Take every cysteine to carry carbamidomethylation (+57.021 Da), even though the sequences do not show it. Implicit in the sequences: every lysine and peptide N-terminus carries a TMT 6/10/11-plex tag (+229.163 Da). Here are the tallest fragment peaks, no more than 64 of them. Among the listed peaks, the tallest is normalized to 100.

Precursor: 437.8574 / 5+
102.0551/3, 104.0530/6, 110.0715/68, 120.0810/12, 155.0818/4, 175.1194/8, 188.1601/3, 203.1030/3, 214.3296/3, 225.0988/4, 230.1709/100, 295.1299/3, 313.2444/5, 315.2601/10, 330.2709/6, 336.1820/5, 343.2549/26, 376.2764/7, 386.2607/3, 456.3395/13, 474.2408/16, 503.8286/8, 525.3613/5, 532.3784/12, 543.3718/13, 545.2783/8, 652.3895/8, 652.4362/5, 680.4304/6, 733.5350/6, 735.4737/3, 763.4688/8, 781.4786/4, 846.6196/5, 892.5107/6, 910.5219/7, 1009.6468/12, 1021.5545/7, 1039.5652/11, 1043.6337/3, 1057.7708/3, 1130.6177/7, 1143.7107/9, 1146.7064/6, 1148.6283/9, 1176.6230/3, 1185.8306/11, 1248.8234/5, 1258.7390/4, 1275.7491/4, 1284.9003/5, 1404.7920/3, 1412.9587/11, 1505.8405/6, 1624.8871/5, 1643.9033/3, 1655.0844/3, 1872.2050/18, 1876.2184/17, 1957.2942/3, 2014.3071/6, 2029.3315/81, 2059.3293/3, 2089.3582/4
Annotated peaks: y2 = 295.1299, y3 = 652.3895, y4 = 1009.6468, y5 = 1146.7064, y6 = 1275.7491, y7 = 1404.7920, y8 = 1505.8405, b1 = 343.2549, b2 = 456.3395, b3 = 543.3718, b4 = 680.4304, b5 = 781.4786, b6 = 910.5219, b7 = 1039.5652, b8 = 1176.6230, y9-H2O = 1624.8871, b3-H2O = 525.3613, b5-H2O = 763.4688, b6-H2O = 892.5107, b7-H2O = 1021.5545, a1 = 315.2601, a4 = 652.4362, a8 = 1148.6283, Imm-E = 102.0551, Imm-H = 110.0715, Imm-F = 120.0810, intact tag = 230.1709
Proposed sequence: ILSHTEEHKKFE (99%)
Modified residues: only the fixed ones
Molecular formula: C91[13C]12H164N21[15N]3O27
Mass error: -0.2 ppm
Intensity explained: 54%
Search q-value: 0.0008
Species: Homo sapiens
Measured neutral mass: 2184.251 Da
Order not shown by the fragments: F11-E12

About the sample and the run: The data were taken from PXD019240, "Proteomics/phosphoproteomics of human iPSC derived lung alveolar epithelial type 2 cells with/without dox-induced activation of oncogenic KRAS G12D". Sample organism: Homo sapiens. Digest: trypsin. MS/MS acquired on Q Exactive HF-X. The peak lists were processed by MaxQuant, which moves fragments of known charge to their 1+ m/z.